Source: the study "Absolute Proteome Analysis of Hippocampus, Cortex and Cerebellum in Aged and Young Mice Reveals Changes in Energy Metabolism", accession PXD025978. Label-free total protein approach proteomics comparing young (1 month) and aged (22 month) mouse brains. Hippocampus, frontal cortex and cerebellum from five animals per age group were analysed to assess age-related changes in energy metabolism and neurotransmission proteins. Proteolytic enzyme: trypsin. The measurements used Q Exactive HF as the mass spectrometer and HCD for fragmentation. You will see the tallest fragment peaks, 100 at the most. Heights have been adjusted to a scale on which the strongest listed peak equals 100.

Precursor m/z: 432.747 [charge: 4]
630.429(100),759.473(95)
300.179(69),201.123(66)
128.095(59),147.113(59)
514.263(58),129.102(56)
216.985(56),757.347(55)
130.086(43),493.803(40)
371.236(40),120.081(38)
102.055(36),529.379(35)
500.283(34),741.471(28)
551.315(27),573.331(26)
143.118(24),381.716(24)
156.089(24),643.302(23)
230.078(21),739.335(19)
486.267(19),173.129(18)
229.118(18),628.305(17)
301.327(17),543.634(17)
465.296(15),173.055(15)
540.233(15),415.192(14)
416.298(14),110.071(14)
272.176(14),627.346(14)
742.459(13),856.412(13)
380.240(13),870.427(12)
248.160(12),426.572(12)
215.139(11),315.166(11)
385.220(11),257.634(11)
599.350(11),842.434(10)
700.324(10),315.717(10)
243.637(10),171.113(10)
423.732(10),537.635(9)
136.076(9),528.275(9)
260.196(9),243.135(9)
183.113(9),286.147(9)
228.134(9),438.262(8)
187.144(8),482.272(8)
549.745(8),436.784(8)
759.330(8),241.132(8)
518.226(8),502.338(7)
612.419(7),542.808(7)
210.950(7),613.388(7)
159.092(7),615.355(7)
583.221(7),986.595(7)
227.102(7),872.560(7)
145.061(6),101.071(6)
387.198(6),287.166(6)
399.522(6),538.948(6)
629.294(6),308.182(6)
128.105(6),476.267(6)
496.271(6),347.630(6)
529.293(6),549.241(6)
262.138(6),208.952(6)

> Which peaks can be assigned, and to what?
- y1 +K, 147.113
- y2 +L, 260.196
- y3 +R, 416.298
- y4 +L, 529.379
- y5 +T, 630.429
- y5++, 315.717
- y6 +E, 759.473
- y6++, 380.240
- y7 +L, 872.560
- y7++, 436.784
- y8++ +G, 465.296
- y9 +G, 986.595
- y9++, 493.803
- y10++ +D, 551.315
- y14+++, 543.634
- b2 +VE, 229.118
- b3 +R, 385.220
- b4 +E, 514.263
- b4++, 257.634
- b5 +I, 627.346
- b8 +DGG, 856.412
- y1-H2O, 129.102
- y1-NH3, 130.086
- y5-H2O, 612.419
- y6-H2O, 741.471
- y6-H2O++, 371.236
- y10-NH3++, 542.808
- y11-NH3++, 599.350
- a2, 201.123
- a4, 486.267
- int. GL-CO, 143.118
- int. DG-CO, 145.061
- int. GL, 171.113
- int. DG, 173.055
- int. TL-CO, 187.144
- int. TL, 215.139
- int. GGL, 228.134
- int. DGG, 230.078
- int. EI, 243.135
- int. ERE, 415.192
- int. ETLR, 500.283
- int. EREI, 528.275
- imm(E), 102.055

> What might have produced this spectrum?
VEREIDGGLETLRLK
Conf.: 99%

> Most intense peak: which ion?
The ion observed at m/z 630.429 is y5. It represents the last 5 residues (TLRLK), charge 1+.